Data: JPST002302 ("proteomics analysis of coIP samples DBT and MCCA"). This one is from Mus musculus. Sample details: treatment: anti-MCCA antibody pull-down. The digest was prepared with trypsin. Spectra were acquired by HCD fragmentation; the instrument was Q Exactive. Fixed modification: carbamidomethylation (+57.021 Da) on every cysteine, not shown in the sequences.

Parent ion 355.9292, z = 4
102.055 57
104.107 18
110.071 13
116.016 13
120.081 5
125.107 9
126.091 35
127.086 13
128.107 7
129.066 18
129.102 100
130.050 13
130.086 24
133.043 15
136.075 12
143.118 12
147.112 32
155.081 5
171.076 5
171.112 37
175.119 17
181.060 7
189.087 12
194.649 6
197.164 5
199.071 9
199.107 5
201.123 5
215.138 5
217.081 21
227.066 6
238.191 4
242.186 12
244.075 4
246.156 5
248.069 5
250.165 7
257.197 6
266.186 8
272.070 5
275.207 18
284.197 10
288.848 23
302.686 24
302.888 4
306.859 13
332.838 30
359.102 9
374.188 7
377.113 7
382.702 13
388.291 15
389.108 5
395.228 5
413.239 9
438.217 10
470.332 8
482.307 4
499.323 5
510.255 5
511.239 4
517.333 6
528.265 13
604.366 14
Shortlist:
* (ac)-KLEDECSELKK (confidence 90%)
Elemental formula: C59H101N15O23S | Calculated monoisotopic mass: 1419.6915 Da | Intensity explained: 56% | Bonds covered: 10 of 10 | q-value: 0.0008 | Observed mass: 1419.688 Da | Residues whose order the peaks leave open: none
Explained peaks:
102.055 → immonium E
129.102 → y1-H2O
130.086 → y1-NH3
133.043 → immonium C(cam)
143.118 → a1
147.112 → y1
171.112 → b1
194.649 → y3(2+)
250.165 → y4-H2O(2+)
257.197 → y2-H2O
266.186 → b2-H2O
275.207 → y2
284.197 → b2
302.686 → y5(2+)
359.102 → ECS-H2O internal
374.188 → y6-NH3(2+)
377.113 → ECS internal
382.702 → y6(2+)
388.291 → y3
395.228 → b3-H2O
413.239 → b3
438.217 → y7-H2O(2+)
499.323 → y4-H2O
510.255 → b4-H2O
511.239 → b4-NH3
517.333 → y4
528.265 → b4
604.366 → y5